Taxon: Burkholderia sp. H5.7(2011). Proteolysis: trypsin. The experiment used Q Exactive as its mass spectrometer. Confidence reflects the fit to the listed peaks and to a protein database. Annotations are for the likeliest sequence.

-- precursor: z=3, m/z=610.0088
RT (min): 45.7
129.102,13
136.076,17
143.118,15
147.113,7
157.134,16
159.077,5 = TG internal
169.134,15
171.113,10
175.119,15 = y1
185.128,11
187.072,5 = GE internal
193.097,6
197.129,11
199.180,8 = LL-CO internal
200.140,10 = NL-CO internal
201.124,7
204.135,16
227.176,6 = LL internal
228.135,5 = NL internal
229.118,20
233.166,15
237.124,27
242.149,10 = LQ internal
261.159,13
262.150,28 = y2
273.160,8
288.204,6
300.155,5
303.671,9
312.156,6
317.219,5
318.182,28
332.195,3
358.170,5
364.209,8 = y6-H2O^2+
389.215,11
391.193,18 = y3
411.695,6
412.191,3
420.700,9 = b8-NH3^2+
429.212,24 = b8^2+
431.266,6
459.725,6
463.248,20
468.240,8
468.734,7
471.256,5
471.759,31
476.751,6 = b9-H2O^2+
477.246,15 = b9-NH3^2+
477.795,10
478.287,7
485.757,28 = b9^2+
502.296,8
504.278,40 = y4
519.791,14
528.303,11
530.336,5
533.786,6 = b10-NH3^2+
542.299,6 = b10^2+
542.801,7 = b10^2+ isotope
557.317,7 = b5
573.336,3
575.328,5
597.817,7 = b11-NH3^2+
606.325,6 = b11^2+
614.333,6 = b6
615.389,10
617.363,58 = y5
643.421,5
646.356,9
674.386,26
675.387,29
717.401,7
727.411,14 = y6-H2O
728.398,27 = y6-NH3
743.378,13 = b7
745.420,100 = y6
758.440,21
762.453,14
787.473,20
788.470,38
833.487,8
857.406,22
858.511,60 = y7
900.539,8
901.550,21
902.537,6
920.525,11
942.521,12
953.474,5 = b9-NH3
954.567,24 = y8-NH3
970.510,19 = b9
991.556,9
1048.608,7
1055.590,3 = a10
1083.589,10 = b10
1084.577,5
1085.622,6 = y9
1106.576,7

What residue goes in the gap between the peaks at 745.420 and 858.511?
The difference is 113.091, which corresponds to leucine or isoleucine (L/I), residue mass 113.084.

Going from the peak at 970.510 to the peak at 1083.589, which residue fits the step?
Between the peaks lies a gap of 113.079, matching leucine or isoleucine (L/I), for which the residue mass is 113.084.

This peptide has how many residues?
Residues: 16.

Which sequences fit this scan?
RKGNTGENLLQLLESR
Match probability: 99%

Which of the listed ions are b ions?
b5, b6, b7, b8, b9, b10 and b11.

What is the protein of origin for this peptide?
Small ribosomal subunit protein uS4 (rpsD, A0A095ES79, Burkholderia cepacia), residues 83 to 98 (shared; other genes: 1).